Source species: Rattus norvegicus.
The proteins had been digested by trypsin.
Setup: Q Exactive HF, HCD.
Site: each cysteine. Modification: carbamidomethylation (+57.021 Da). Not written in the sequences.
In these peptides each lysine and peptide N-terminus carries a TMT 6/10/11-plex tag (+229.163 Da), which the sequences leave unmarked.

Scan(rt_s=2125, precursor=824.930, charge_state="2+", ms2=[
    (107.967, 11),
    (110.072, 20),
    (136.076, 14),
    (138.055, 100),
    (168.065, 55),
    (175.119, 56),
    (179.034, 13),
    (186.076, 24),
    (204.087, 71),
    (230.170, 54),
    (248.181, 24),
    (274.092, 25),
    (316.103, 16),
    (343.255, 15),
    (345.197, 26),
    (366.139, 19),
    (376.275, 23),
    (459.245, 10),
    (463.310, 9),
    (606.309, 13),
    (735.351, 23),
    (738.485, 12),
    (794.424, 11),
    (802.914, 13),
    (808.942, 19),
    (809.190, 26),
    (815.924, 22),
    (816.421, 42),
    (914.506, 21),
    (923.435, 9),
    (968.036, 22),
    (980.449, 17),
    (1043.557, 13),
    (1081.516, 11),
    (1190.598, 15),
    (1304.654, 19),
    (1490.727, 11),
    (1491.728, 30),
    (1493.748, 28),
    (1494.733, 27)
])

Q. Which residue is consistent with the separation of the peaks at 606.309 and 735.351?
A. The gap comes to 129.042. The residue that fits is glutamate (E), residue mass 129.043.

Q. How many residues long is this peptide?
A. Residues: 13.

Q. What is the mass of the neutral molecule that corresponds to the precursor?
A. Mass (neutral) 1647.845 Da, computed as (m/z − 1.00728) × 2.

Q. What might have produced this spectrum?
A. DNFESTGPLANVR, 0.99

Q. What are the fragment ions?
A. 175.12 -> y1 | 914.51 -> y9 | 1043.56 -> y10 | 1304.65 -> y12 | 345.20 -> b1 | 459.25 -> b2 | 606.31 -> b3 | 735.35 -> b4 | 923.44 -> b6 | 980.45 -> b7 | 1190.60 -> b9 | 815.92 -> prec-H2O++ | 816.42 -> prec-NH3++ | 230.17 -> intact tag

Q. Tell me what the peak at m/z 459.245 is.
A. The peak at m/z 459.245 is b2: the first 2 residues (DN), charge 1+.

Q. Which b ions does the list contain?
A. b1, b2, b3, b4, b6, b7 and b9.